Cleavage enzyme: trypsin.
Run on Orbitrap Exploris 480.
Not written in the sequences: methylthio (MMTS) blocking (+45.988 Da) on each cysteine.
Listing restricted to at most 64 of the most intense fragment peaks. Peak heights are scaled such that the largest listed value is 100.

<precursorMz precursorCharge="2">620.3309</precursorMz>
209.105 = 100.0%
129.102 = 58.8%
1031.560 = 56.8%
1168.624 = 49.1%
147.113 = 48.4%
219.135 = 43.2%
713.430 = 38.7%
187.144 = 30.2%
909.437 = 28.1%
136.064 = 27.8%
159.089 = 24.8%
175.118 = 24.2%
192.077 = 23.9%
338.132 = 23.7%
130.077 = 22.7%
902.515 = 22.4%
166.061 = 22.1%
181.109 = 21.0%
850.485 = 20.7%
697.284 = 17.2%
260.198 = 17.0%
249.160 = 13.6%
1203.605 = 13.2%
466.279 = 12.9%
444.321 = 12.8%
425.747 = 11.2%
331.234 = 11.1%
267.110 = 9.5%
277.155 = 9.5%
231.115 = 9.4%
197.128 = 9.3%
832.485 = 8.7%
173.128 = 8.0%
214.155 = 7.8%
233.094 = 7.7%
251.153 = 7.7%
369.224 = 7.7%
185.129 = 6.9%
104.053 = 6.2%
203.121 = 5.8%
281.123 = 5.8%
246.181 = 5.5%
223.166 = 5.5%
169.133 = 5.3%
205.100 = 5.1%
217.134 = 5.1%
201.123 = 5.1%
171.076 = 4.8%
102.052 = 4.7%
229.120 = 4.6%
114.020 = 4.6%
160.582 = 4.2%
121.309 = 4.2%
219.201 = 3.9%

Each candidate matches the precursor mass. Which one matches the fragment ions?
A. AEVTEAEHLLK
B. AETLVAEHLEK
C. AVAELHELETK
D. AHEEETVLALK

D, AHEEETVLALK. Matched b and y ions by option: 3 for A, 2 for B, 2 for C and 10 for D.

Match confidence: 99%
Peak assignments:
147.113	y1
260.198	y2
331.234	y3
444.321	y4
902.515	y8
1031.560	y9
1168.624	y10
209.105	b2
697.284	b6
909.437	b8
129.102	y1-18
181.109	a2